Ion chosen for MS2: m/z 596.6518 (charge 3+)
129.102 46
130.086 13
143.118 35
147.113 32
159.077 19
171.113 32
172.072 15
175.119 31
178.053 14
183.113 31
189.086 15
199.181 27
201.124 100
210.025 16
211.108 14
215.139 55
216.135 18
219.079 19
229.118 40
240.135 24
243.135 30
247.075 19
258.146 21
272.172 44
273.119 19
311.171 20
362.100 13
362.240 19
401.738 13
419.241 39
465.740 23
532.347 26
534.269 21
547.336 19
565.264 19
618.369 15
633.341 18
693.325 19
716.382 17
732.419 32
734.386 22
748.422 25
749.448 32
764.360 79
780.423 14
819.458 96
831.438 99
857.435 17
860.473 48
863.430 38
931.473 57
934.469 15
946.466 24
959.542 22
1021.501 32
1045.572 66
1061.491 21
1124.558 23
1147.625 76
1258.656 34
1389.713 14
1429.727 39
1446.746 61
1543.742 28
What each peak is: 175.119 y1 +R, 272.172 y2 +P, 419.241 y3 +F, 547.336 y4 +K, 618.369 y5 +A, 732.419 y6 +N, 860.473 y7 +Q, 959.542 y8 +V, 1147.625 y10 +TS, 1389.713 y12 +NQ, 1446.746 y13 +G, 780.423 y14^2 +L, 229.118 b2 +EV, 1258.656 y11-NH3, 1429.727 y13-NH3, 211.108 b2-H2O, 201.124 a2
Matches: {"EVLGNQTSVQNAKFPR": "99%"}
Formula: C77H126N24O25
Monoisotopic mass: 1786.9326 Da
Precursor error: +0.5 ppm
Explained intensity: 32%
Cleavages seen: 12 of 15
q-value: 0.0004
Taxon: Saccharomyces cerevisiae
Neutral mass: 1786.934 Da
Residues the ladder does not order: E1-V2, N5-Q6, T7-S8

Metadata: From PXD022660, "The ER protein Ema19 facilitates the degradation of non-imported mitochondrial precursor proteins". Species listed for the study: Chlamydomonas reinhardtii and Saccharomyces cerevisiae. Recorded for this sample: material: cell lysate; medium: full medium with 2% glucose; extract: GFP-Trap co-immunoprecipitation, on-bead tryptic digest. Protease used: trypsin. Spectra from Q Exactive HF. Multiply charged fragments may be listed at their singly charged m/z, since the data were charge-deconvoluted.